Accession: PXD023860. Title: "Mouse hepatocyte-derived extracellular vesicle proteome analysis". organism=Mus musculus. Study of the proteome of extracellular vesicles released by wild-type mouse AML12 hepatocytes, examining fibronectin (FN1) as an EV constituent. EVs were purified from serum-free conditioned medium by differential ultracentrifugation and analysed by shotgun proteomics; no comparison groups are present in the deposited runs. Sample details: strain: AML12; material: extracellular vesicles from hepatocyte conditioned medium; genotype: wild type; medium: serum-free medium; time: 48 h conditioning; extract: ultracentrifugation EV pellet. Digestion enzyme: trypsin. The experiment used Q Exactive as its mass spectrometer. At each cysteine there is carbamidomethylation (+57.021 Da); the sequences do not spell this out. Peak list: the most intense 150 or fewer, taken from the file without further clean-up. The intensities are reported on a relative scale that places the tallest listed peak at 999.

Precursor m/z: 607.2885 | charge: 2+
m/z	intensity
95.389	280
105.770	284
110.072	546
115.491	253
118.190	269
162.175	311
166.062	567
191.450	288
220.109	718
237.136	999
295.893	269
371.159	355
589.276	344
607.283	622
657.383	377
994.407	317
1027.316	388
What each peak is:
237.14 b2
607.28 precursor 2+
110.07 immonium H
First choice: HVSDDM[Oxidation]KTHK
Probability correct: 0.60
Could also be: something else (prob. 0.40)